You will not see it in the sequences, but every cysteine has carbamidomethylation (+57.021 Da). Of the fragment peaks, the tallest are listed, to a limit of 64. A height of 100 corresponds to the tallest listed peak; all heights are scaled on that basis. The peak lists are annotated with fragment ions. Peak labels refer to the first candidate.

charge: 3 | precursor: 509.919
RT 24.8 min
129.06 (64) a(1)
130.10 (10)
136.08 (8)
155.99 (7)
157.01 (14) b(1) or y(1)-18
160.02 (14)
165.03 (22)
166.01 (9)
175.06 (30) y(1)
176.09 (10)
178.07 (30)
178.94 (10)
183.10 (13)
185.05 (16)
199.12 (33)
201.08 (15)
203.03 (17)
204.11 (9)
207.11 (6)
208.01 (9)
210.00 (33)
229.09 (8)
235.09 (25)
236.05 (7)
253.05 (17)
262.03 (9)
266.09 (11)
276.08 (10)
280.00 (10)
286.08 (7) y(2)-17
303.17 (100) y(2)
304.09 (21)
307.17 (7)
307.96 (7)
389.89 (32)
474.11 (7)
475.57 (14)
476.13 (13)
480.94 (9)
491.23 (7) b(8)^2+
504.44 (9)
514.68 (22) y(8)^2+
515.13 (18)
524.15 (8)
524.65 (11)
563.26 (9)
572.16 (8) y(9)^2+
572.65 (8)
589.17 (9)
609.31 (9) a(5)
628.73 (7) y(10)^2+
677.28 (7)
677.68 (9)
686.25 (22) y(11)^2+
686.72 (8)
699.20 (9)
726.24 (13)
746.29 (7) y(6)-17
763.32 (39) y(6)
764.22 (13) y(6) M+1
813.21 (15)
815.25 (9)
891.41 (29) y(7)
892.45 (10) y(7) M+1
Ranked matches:
#1 (carb)-LDLDHKSEEDKR (85%)
#2 another sequence or form (15%)
Modifications: carbamylation on the N-terminus
Elemental formula: C62H102N20O25
Calculated mass: 1526.7325 Da
Matched intensity: 38%
Bond coverage: 9 of 11
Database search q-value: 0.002
Observed mass: 1526.735 Da
Residues whose order the peaks leave open: S7-E8, E9-D10

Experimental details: Digestion enzyme: trypsin. Frag. method: HCD. MS2 resolution: low (0.5 m/z tolerance).